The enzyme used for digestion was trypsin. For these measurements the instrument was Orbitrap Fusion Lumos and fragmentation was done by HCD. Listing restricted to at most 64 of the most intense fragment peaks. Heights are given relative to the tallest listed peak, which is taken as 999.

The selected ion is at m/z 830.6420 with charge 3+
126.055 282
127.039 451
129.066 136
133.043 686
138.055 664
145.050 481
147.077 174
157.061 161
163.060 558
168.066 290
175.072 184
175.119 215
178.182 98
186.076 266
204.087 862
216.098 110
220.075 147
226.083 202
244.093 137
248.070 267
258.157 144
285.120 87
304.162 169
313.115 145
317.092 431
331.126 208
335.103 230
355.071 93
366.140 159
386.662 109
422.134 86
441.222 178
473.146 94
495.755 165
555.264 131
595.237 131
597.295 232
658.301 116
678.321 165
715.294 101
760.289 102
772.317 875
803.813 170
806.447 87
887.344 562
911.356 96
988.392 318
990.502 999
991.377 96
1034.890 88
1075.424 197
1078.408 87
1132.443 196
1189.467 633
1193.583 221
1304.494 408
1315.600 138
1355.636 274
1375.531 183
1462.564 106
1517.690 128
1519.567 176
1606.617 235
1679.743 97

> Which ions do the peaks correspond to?
133.043: imm C(cam); 147.077: a2; 157.061: b2-H2O; 175.072: b2; 175.119: y1; 216.098: internal SQ; 220.075: internal SC[Carbamidomethyl]-CO; 244.093: internal ADG; 248.070: internal SC[Carbamidomethyl]; 304.162: y2; 317.092: b3-H2O; 331.126: internal GSAD; 335.103: b3; 386.662: y6^2+; 422.134: b4; 441.222: y3; 555.264: y4; 595.237: y11^2+; 715.294: y5; 760.289: y15^2+; 772.317: y6; 803.813: y16^2+; 887.344: y7; 911.356: y18^2+; 988.392: y8; 991.377: y19^2+; 1034.890: y20^2+; 1075.424: y9; 1078.408: y21^2+; 1132.443: y10; 1189.467: y11; 1304.494: y12; 1375.531: y13; 1462.564: y14; 1606.617: y16

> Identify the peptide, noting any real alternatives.
SSC[Carbamidomethyl]SSC[Carbamidomethyl]SQSGSADGGSTN[Deamidated]GC[Carbamidomethyl]NHER (99%)

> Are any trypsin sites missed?
It has none.